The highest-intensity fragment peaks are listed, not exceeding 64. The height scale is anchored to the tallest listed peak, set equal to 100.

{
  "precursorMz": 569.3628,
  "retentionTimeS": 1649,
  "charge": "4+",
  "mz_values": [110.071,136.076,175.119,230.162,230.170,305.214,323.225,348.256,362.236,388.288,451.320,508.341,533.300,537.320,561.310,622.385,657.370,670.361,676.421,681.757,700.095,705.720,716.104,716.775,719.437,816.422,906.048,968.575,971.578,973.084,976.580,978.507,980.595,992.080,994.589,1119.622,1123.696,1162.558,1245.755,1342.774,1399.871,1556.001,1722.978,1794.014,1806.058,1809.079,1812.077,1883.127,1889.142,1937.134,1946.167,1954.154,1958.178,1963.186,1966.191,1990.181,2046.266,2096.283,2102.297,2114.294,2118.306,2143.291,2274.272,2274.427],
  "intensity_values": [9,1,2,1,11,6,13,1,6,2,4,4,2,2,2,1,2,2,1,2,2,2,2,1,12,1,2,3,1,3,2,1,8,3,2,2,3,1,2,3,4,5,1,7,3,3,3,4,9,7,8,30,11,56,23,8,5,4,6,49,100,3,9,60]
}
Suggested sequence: K(tmtpro)K(tmtpro)EEK(tmtpro)PNGK(tmtpro) (prob. 0.55); else (tmtpro)-KK(tmtpro)EEK(tmtpro)PNGK(tmtpro) (prob. 0.35)
Too few site-determining ions to place the modification firmly.
Neutral mass: 2273.422 Da
Fragment assignments for the first candidate:
305.214: intact tag
451.320: y1
508.341: y2
622.385: y3
719.437: y4
1123.696: b4
1556.001: b5
2274.427: prec

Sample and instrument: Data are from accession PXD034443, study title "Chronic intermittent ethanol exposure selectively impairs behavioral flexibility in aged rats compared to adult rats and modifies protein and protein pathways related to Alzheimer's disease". Derived from Rattus norvegicus. The sample: material: hippocampus; time: young adult (8 weeks old at start); tmt mix: ethanol gavage and water gavage rats; fraction: 11. The enzyme used for digestion was trypsin. Spectrometer: Q Exactive HF.